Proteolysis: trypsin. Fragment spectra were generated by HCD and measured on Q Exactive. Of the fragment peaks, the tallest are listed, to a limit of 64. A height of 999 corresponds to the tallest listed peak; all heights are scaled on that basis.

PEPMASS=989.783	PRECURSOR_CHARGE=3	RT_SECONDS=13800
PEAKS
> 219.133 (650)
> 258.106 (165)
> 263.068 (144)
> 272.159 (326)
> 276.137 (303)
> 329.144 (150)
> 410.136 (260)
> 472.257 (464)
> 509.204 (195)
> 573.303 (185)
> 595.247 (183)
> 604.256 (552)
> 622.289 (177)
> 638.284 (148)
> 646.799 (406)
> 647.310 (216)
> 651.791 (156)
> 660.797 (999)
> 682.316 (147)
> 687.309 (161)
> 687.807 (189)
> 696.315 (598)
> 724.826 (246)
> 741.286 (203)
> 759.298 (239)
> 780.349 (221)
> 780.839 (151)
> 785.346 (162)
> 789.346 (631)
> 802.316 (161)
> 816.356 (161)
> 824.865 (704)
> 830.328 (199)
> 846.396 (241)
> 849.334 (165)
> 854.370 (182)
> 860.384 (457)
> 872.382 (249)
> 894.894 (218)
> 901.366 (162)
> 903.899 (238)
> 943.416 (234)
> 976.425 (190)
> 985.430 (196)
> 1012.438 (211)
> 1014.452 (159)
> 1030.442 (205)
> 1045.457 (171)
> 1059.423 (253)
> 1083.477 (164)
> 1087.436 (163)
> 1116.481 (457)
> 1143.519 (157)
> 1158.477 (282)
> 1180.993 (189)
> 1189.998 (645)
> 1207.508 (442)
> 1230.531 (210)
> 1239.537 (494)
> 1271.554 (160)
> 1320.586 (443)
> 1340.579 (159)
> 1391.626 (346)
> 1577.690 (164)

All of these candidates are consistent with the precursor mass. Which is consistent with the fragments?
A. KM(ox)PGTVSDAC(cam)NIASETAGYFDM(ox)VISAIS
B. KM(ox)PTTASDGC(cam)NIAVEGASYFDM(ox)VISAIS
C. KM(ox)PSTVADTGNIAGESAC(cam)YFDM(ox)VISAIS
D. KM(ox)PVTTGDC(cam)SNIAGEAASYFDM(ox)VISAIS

Answer: D

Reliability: very high, 99%
Ions assigned:
  219.133 y2
  258.106 internal-AGE
  263.068 internal-DM(ox)
  272.159 y3-H2O
  276.137 b2
  329.144 internal-AGEA
  410.136 internal-FDM(ox)
  472.257 b4
  509.204 internal-FDM(ox)V
  573.303 b5
  595.247 b11-H2O^2
  604.256 b11^2
  651.791 b12-H2O^2
  660.797 b12^2
  687.309 b13-H2O^2
  687.807 b13-NH3^2
  696.315 b13^2
  724.826 b14^2
  780.349 b15-H2O^2
  780.839 b15-NH3^2
  789.346 b15^2
  816.356 b16-NH3^2
  824.865 b16^2
  846.396 b8
  860.384 b17^2
  894.894 b18-H2O^2
  903.899 b18^2
  976.425 b19-H2O^2
  985.430 b19^2
  1116.481 b21^2
  1180.993 b22-H2O^2
  1189.998 b22^2
  1207.508 b11
  1230.531 b23-H2O^2
  1239.537 b23^2
  1320.586 b12
  1391.626 b13
  1577.690 b15